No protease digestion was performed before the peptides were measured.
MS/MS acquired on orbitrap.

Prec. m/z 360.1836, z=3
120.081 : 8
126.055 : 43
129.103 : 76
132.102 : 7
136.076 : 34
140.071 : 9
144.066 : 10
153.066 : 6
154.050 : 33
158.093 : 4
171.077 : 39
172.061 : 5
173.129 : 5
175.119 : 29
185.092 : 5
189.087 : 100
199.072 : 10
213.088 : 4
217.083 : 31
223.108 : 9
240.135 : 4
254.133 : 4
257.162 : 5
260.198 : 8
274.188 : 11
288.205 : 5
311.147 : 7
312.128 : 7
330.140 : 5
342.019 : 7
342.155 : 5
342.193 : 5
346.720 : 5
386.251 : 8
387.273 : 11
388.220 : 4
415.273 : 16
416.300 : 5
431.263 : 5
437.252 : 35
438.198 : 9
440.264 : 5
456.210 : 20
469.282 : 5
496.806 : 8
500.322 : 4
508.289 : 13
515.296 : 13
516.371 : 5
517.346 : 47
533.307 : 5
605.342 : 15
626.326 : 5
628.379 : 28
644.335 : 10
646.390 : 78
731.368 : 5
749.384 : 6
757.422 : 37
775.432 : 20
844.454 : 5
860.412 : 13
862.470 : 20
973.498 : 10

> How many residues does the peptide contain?
Residues: 9.

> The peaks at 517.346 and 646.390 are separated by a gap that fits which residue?
The spacing of 129.044 matches glutamate (E), whose residue mass is 129.043.

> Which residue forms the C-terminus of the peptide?
It is leucine or isoleucine (L/I).

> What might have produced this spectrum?
SESEETRKL (near certain)

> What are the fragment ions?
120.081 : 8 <n/a>
126.055 : 43 <n/a>
129.103 : 76 <n/a>
132.102 : 7 <y1>
136.076 : 34 <n/a>
140.071 : 9 <n/a>
144.066 : 10 <n/a>
153.066 : 6 <n/a>
154.050 : 33 <n/a>
158.093 : 4 <n/a>
171.077 : 39 <n/a>
172.061 : 5 <n/a>
173.129 : 5 <n/a>
175.119 : 29 <n/a>
185.092 : 5 <n/a>
189.087 : 100 <a2>
199.072 : 10 <b2-H2O>
213.088 : 4 <n/a>
217.083 : 31 <b2>
223.108 : 9 <n/a>
240.135 : 4 <n/a>
254.133 : 4 <n/a>
257.162 : 5 <n/a>
260.198 : 8 <y2>
274.188 : 11 <n/a>
288.205 : 5 <n/a>
311.147 : 7 <n/a>
312.128 : 7 <n/a>
330.140 : 5 <n/a>
342.019 : 7 <n/a>
342.155 : 5 <n/a>
342.193 : 5 <n/a>
346.720 : 5 <n/a>
386.251 : 8 <int(TRK)>
387.273 : 11 <n/a>
388.220 : 4 <y6++>
415.273 : 16 <n/a>
416.300 : 5 <y3>
431.263 : 5 <n/a>
437.252 : 35 <n/a>
438.198 : 9 <n/a>
440.264 : 5 <n/a>
456.210 : 20 <n/a>
469.282 : 5 <n/a>
496.806 : 8 <n/a>
500.322 : 4 <y4-NH3>
508.289 : 13 <n/a>
515.296 : 13 <int(ETRK)>
516.371 : 5 <n/a>
517.346 : 47 <y4>
533.307 : 5 <n/a>
605.342 : 15 <n/a>
626.326 : 5 <n/a>
628.379 : 28 <y5-H2O>
644.335 : 10 <n/a>
646.390 : 78 <y5>
731.368 : 5 <n/a>
749.384 : 6 <n/a>
757.422 : 37 <y6-H2O>
775.432 : 20 <y6>
844.454 : 5 <y7-H2O>
860.412 : 13 <n/a>
862.470 : 20 <y7>
973.498 : 10 <y8-H2O>

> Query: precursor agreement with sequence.
Using the theoretical m/z of 360.1840, one obtains an error of -1.2 ppm.

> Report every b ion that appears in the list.
b2.